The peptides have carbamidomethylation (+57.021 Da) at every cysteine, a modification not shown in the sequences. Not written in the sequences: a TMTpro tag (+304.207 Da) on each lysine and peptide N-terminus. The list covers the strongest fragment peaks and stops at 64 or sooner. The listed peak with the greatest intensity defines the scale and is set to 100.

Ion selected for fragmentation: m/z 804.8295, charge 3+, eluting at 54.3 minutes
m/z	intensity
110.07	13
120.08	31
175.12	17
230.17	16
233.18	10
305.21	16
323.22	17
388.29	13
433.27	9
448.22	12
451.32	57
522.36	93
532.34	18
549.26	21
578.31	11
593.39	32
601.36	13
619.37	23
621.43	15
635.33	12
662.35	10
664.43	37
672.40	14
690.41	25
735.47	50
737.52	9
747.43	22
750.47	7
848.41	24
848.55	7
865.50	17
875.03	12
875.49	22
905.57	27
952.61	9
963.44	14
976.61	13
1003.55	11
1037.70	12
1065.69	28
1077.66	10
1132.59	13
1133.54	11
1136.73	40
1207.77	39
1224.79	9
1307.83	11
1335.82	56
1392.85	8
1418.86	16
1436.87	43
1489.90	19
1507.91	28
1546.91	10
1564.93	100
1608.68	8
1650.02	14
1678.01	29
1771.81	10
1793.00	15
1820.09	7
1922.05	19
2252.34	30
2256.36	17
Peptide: KGTGIAAQTAGIAAAAK
Confidence: 99%
Modifications: only the fixed ones
Elemental formula: C88[13C]21H189N23[15N]6O30
Theoretical neutral mass: 2411.4682 Da
Precursor error: -0.6 ppm
Intensity explained: 60%
Backbone bonds with an ion: 14 of 16
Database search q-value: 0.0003
Precursor neutral mass: 2411.467 Da
Order taken from the database: G2-G4
Explained peaks:
305.21	intact tag
451.32	y1
522.36	y2
593.39	y3
664.43	y4
735.47	y5
737.52	b1
848.55	y6
875.03	b13^2+
905.57	y7
952.61	b4
976.61	y8
1037.70	a5
1065.69	b5
1077.66	y9
1136.73	b6
1207.77	b7
1307.83	a8
1335.82	b8
1418.86	b9-18
1436.87	b9
1489.90	b10-18
1507.91	b10
1546.91	b11-18
1564.93	b11
1650.02	a12
1678.01	b12
1820.09	b14
Likely interfering peptide: GAVSAGQQELDKESGTSVDEVAK [z=4] - b2 433.27, b3 532.34, b4 619.37, y3 621.43, b5 690.41, b6 747.43, y4 750.47, y5 865.50, b7 875.49, b8 1003.55, b9 1132.59, b12 1793.00, b13 1922.05

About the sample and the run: The origin of the sample is Rattus norvegicus. Digestion was done with trypsin. The spectra were recorded on Q Exactive HF.